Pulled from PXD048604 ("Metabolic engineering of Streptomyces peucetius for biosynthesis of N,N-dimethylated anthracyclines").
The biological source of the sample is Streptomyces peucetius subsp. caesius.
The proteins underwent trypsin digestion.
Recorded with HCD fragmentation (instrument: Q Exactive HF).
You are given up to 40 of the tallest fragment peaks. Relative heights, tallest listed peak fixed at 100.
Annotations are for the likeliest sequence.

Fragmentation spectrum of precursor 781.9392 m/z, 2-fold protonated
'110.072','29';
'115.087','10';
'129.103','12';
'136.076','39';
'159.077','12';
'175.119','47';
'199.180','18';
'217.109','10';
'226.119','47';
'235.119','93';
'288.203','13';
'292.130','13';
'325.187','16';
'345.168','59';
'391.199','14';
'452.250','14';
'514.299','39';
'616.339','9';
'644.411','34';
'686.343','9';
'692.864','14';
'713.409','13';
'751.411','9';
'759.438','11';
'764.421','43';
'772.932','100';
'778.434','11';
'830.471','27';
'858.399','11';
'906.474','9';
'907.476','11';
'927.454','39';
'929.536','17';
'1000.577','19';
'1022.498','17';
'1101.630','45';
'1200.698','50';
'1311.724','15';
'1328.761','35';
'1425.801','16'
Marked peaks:
p-H2O^2	772.932
b2	235.119
b3-H2O	345.168
y12	1200.698
int. PQ	226.119
y1	175.119
y11	1101.630
y13	1328.761
y6	644.411
imm H	110.072
y8	830.471
y10	1000.577
y9	929.536
y14	1425.801
int. PQV	325.187
y13-NH3	1311.724
y2	288.203
y14^2	713.409
y7	759.438
b2-H2O	217.109
Proposed sequence: HPQVTAVADTAALIR - confident
PTMs: none; Molecular formula: C68H115N21O21; Theoretical neutral mass: 1561.8576 Da; Precursor error: +4.0 ppm; Bond coverage: 11 of 14; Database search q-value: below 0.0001; Measured neutral mass: 1561.864 Da; Stretches of unproven order: T10-L13